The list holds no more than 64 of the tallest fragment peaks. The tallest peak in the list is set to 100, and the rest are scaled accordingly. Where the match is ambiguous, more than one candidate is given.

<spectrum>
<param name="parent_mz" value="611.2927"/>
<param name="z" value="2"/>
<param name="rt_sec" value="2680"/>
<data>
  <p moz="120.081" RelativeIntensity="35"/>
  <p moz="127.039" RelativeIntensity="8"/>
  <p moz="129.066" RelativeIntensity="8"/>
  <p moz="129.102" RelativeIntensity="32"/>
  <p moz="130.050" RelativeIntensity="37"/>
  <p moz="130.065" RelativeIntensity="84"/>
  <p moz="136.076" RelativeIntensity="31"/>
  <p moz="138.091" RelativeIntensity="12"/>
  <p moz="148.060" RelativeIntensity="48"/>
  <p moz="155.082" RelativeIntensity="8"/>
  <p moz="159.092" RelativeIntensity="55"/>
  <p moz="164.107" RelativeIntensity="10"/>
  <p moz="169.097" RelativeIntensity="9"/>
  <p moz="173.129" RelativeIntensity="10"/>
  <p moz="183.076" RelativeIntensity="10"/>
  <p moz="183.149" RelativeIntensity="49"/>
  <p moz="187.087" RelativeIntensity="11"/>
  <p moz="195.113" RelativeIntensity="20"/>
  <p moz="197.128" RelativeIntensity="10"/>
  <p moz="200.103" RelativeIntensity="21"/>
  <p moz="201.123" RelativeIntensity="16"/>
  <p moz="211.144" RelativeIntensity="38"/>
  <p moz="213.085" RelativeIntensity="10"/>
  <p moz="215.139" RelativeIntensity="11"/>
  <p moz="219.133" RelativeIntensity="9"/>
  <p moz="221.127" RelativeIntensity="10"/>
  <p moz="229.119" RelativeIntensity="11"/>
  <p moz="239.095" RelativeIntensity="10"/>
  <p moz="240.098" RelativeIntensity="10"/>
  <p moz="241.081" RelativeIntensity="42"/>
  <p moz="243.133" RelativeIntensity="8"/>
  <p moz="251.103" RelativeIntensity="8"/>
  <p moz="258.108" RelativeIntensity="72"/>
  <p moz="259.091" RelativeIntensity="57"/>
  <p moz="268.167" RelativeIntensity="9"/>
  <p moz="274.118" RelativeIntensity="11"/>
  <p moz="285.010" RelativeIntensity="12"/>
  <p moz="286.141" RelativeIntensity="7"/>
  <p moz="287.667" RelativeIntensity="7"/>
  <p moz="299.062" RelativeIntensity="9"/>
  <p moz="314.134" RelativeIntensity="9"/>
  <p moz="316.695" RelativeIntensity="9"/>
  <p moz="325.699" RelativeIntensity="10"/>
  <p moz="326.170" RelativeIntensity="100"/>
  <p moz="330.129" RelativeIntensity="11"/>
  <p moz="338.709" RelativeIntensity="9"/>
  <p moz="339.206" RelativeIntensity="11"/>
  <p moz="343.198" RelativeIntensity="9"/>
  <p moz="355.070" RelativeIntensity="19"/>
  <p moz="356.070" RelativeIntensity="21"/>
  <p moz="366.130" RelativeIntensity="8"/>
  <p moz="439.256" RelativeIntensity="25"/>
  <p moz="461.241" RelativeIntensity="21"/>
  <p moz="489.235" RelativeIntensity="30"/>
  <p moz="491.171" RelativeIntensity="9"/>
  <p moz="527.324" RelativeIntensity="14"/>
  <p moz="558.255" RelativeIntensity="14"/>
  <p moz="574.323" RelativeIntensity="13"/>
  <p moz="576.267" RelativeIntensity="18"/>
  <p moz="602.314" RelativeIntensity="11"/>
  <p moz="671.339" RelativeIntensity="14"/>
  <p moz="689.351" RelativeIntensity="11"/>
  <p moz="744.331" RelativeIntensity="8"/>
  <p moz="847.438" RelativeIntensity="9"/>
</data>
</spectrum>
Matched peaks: y1 (148.06); b2 (211.14); b4 (439.26); b5 (602.31); b6 (689.35); y1-H2O (130.05); y2-H2O (258.11); y2-NH3 (259.09); y3-NH3 (330.13); b6-H2O (671.34); a2 (183.15); a5 (574.32); PID internal (326.17); DYS internal (366.13); PIDY internal (489.24); PIDYS internal (576.27); imm. Y (136.08); imm. W (159.09)
Ranking:
1) IPIDYSWAQE (0.99)
Formula: C57H80N12O18; Calculated mass: 1220.5714 Da; Intensity explained: 49%; Bond coverage: 5 of 9; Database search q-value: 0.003; Neutral mass: 1220.571 Da; Peptide ends: one end was not made by the enzyme

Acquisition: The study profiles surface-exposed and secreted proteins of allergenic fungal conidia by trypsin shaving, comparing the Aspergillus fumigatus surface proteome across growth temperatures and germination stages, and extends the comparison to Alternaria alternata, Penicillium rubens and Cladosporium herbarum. The sample: organism: Alternaria alternata; material: resting conidia. Protease for the digest: trypsin. Mass spectrometer used: Q Exactive.